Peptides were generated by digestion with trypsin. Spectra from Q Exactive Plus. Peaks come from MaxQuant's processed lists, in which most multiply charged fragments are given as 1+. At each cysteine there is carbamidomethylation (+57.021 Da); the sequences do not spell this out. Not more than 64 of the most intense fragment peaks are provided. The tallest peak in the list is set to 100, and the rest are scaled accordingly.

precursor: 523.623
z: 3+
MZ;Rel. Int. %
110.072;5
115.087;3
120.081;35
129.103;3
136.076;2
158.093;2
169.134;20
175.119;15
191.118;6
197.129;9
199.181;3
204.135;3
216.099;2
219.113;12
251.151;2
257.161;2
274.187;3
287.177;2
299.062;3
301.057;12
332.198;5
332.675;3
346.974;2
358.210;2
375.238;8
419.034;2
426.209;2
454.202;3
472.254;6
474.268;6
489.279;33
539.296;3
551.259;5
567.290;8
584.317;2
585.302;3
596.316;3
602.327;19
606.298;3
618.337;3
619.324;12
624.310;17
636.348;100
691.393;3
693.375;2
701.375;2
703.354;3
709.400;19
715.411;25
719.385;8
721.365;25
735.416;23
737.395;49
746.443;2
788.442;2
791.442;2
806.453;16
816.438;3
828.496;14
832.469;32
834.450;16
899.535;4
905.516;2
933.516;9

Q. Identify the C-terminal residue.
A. Arginine (R).

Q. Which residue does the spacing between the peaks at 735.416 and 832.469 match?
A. Here the gap is 97.053, a match for proline (P) with its residue mass of 97.053.

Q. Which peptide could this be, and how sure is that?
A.
1. GGTTHLGLPVFNTVR [0.99]

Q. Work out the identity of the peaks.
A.
| m/z | ion |
|---|---|
| 110.072 | imm. H |
| 120.081 | imm. F |
| 158.093 | y1-NH3 |
| 169.134 | int PV-CO |
| 175.119 | y1 |
| 197.129 | int PV |
| 216.099 | b3 |
| 251.151 | int HL |
| 257.161 | y2-NH3 |
| 274.187 | y2 |
| 358.210 | y3-NH3 |
| 375.238 | y3 |
| 426.209 | a5 |
| 454.202 | b5 |
| 472.254 | y4-NH3 |
| 489.279 | y4 |
| 539.296 | a6 |
| 567.290 | b6 |
| 596.316 | a7 |
| 606.298 | b7-H2O |
| 618.337 | y5-H2O |
| 619.324 | y5-NH3 |
| 624.310 | b7 |
| 636.348 | y5 |
| 709.400 | a8 |
| 719.385 | b8-H2O |
| 735.416 | y6 |
| 737.395 | b8 |
| 806.453 | a9 |
| 816.438 | b9-H2O |
| 832.469 | y7 |
| 834.450 | b9 |
| 905.516 | a10 |
| 933.516 | b10 |

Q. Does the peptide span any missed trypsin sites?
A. Zero missed sites.